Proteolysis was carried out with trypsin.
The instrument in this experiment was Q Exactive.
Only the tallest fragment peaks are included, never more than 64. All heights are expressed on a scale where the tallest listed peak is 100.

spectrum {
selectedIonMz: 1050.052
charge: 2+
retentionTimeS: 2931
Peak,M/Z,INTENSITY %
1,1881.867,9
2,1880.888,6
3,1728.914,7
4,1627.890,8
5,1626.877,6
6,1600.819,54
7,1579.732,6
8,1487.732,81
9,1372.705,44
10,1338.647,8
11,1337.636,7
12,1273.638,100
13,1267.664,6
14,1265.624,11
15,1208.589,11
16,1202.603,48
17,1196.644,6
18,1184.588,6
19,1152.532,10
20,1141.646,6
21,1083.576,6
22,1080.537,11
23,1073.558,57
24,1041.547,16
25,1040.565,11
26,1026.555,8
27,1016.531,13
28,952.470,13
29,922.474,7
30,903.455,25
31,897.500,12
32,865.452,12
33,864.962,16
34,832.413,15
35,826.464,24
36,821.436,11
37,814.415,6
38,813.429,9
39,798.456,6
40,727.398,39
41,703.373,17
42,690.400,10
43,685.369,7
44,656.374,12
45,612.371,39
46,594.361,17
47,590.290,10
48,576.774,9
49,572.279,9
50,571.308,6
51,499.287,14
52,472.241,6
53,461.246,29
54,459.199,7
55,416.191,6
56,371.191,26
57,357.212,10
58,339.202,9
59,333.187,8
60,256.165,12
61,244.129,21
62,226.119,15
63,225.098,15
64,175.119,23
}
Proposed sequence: AALDKLDVAEGLAELEGSAAR
P(correct): 0.99
Modifications: none
Formula: C89H151N25O33
Calculated mass: 2098.0906 Da
Intensity explained: 76%
Bond coverage: 15 of 20
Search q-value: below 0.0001
Measured neutral mass: 2098.089 Da
Explained peaks:
y1	175.119
y5	461.246
y6	590.290
y7	703.373
y8	832.413
y9	903.455
y10	1016.531
y11	1073.558
y12	1202.603
y13	1273.638
y14	1372.705
y15	1487.732
y16	1600.819
y17	1728.914
y17++	864.962
y18++	922.474
b3	256.165
b4	371.191
b5	499.287
b6	612.371
b7	727.398
b8	826.464
b9	897.500
b10	1026.555
b11	1083.576
b12	1196.644
y6-H2O	572.279
y7-H2O	685.369
y8-H2O	814.415
y12-H2O	1184.588
b6-H2O	594.361
precursor-NH3++	1041.547
internal-DK	244.129
internal-LDK	357.212
internal-DKLD	472.241
Likely interfering peptide: HSAYILQHSDLPGFNQEQQMMMATLVR, 3+, precursor 1049.17. Ions: b2 225.098, b4 459.199, y6 690.400, b7 813.429, y7 821.436, y9 1080.537, y10 1208.589, b11 1265.624, y11 1337.636, y13 1579.732, y16 1880.888